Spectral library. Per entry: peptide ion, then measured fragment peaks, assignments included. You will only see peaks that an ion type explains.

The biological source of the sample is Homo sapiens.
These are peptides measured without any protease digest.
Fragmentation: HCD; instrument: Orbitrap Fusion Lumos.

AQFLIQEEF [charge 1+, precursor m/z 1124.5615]
120.0807: 146 (Imm-F),
166.0856: 76 (y1),
200.1029: 619 (b2),
227.1753: 55 (internal LI),
233.1649: 149 (internal FL-CO),
241.0817: 79 (internal EE-H2O),
242.1495: 94 (internal IQ),
258.1083: 126 (internal QE),
259.0924: 48 (internal EE),
261.1595: 224 (internal FL),
276.1349: 59 (internal QF),
277.1184: 73 (y2-H2O),
347.1710: 999 (b3),
369.1413: 56 (internal QEE-H2O),
371.1926: 68 (internal IQE),
374.2453: 116 (internal FLI),
387.1503: 76 (internal QEE),
389.2180: 106 (internal QFL),
432.2605: 113 (a4),
443.2310: 62 (b4-NH3),
460.2556: 384 (b4),
502.3024: 41 (internal QFLI),
534.2189: 162 (y4-H2O),
545.3428: 55 (a5),
573.3393: 116 (b5),
830.4408: 60 (b7)
Match confidence: 99%